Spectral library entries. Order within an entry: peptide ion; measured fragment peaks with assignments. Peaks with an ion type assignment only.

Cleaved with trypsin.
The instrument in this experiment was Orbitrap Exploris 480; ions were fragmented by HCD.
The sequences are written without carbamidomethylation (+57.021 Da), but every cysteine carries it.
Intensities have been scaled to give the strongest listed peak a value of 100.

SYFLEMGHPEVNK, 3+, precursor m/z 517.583
110.071 32 imm H
120.081 72 imm F
129.102 39 y1-H2O
130.086 13 y1-NH3
136.076 38 imm Y
147.113 21 y1
199.108 6 PE-CO internal
215.139 12 LE-CO internal
223.108 100 a2
227.103 5 PE internal
243.134 9 LE internal
251.103 15 b2
261.159 16 y2
360.223 5 y3
456.222 4 y8++
489.267 5 y4
511.740 5 y9-H2O++
520.745 5 y9++
577.287 7 y10++
586.320 32 y5
780.404 10 y7
911.438 11 y8
1040.483 13 y9
Posterior probability: 99%

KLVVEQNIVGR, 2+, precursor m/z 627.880
112.087 7 imm R-NH3
158.092 6 y1-NH3
175.119 30 y1
200.139 12 NI-CO internal
201.124 8 VE-CO internal
213.160 5 LV internal
224.176 9 b2-H2O
225.160 8 b2-NH3
228.135 7 NI internal
229.118 7 VE internal
232.141 10 y2
242.187 14 b2
313.260 8 a3
323.244 10 b3-H2O
331.209 6 y3
341.255 14 b3
412.327 5 a4
440.323 7 b4
669.371 7 y6-NH3
686.395 24 y6
815.437 51 y7
914.507 81 y8
1013.574 100 y9
1126.659 37 y10
Posterior probability: 99%

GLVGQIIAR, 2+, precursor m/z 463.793
129.102 3 VG-CO internal
143.118 46 a2
157.097 4 VG internal
158.093 2 y1-NH3
171.113 29 b2
175.119 13 y1
185.165 4 LV-CO internal
186.087 6 GQ internal
213.160 2 LV internal
229.130 3 y2-NH3
242.150 2 QI internal
246.156 7 y2
270.182 3 b3
285.156 6 VGQ internal
299.171 6 GQI internal
327.202 1 b4
342.213 2 y3-NH3
359.240 11 y3
398.239 2 LVGQ internal
412.254 1 GQII internal
472.324 21 y4
583.356 3 y5-NH3
600.382 13 y5
640.377 6 y6-NH3
657.403 100 y6
739.444 1 y7-NH3
756.471 42 y7
Posterior probability: 99%

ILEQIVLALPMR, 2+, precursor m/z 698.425
175.119 15 y1
185.165 4 IV-CO internal
199.181 47 a2
213.160 3 IV internal
214.155 5 QI-CO internal
215.139 5 LE-CO internal
227.176 38 b2
240.098 14 EQ-H2O internal
242.150 9 QI internal
243.134 10 LE internal
258.109 21 EQ internal
284.198 3 VLA internal
341.219 5 QIV internal
353.182 12 LEQ-H2O internal
356.218 10 b3
371.192 27 LEQ internal
386.186 17 y3-NH3
403.212 33 y3
456.283 4 a4
470.263 4 EQIV internal
484.277 24 b4
499.269 3 y4-NH3
516.296 27 y4
569.366 4 a5
587.333 47 y5
597.360 7 b5
696.428 5 b6
700.417 67 y6
799.485 100 y7
912.569 46 y8
1023.605 7 y9-NH3
1040.628 34 y9
1151.659 4 y10-H2O
1152.658 5 y10-H2O M+1
1169.671 40 y10
1282.756 6 y11
Posterior probability: 99%